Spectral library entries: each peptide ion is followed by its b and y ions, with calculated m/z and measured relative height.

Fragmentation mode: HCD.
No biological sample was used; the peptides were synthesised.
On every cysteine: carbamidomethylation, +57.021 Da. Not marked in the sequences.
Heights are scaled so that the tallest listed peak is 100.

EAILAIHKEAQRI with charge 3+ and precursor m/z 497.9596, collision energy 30
[132.102, 5] y1
[201.087, 12] b2
[314.171, 4] b3
[372.722, 4] y6²⁺
[441.251, 44] y7²⁺
[487.299, 6] y4
[497.793, 36] y8²⁺
[498.292, 57] b5
[533.312, 100] y9²⁺
[589.854, 99] y10²⁺
[616.341, 14] y5
[646.396, 36] y11²⁺
[681.914, 7] y12²⁺
[744.436, 19] y6
[881.495, 7] y7

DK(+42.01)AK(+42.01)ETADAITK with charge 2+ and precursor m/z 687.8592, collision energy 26
[147.113, 52] y1
[248.160, 100] y2
[357.177, 41] b3
[361.245, 13] y3
[432.282, 51] y4
[527.282, 44] b4
[547.309, 13] y5
[614.806, 8] b11²⁺
[618.346, 13] y6
[656.325, 35] b5
[719.393, 50] y7
[848.436, 91] y8
[943.437, 35] b8
[1014.474, 30] b9
[1018.542, 83] y9
[1089.579, 66] y10
[1127.558, 38] b10
[1228.606, 10] b11

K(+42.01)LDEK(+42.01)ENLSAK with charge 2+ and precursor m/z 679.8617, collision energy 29
[147.113, 6] y1
[218.150, 6] y2
[284.197, 24] b2
[305.182, 17] y3
[399.224, 16] b3
[418.266, 5] y4
[527.774, 1] b8²⁺
[528.266, 6] b4
[532.309, 10] y5
[538.267, 1] y9²⁺
[594.809, 1] y10²⁺
[661.352, 14] y6
[698.372, 3] b5
[827.415, 2] b6
[831.457, 17] y7
[941.457, 3] b7
[960.500, 18] y8
[1054.542, 4] b8
[1075.527, 100] y9
[1188.611, 19] y10

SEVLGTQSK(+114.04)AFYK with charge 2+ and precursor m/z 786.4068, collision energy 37
[147.113, 9] y1
[217.082, 100] b2
[310.176, 11] y2
[316.150, 30] b3
[457.245, 8] y3
[486.256, 2] b5
[528.282, 13] y4
[713.354, 2] b12²⁺
[770.420, 7] y5
[857.452, 15] y6
[985.510, 4] y7
[1086.558, 7] y8
[1143.579, 26] y9
[1256.663, 9] y10

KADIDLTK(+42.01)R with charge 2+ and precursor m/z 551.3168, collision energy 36
[175.119, 22] y1
[200.139, 11] b2
[315.166, 16] b3
[345.224, 5] y2
[428.250, 5] b4
[446.272, 12] y3
[543.277, 7] b5
[559.356, 57] y4
[656.361, 2] b6
[674.383, 59] y5
[787.467, 55] y6
[902.494, 93] y7
[973.531, 100] y8

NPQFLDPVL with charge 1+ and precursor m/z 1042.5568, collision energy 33
[212.103, 14] b2
[231.170, 5] y2
[328.223, 26] y3
[340.162, 100] b3
[443.250, 9] y4
[487.230, 49] b4
[600.314, 15] b5
[715.341, 24] b6
[928.514, 4] y8

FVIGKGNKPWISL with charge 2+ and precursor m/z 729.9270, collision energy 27
[132.102, 2] y1
[247.144, 100] b2
[332.218, 6] y3
[360.228, 12] b3
[417.250, 6] b4
[521.806, 6] y9²⁺
[545.345, 6] b5
[550.317, 21] y10²⁺
[564.322, 4] b10²⁺
[602.366, 4] b6
[606.859, 79] y11²⁺
[615.350, 23] y5
[620.864, 21] b11²⁺
[656.393, 8] y12²⁺
[664.380, 12] b12²⁺
[716.409, 6] b7
[743.445, 4] y6
[844.504, 12] b8
[857.488, 2] y7
[914.509, 19] y8
[1042.604, 6] y9
[1099.626, 23] y10
[1127.636, 6] b10
[1212.710, 17] y11
[1240.720, 4] b11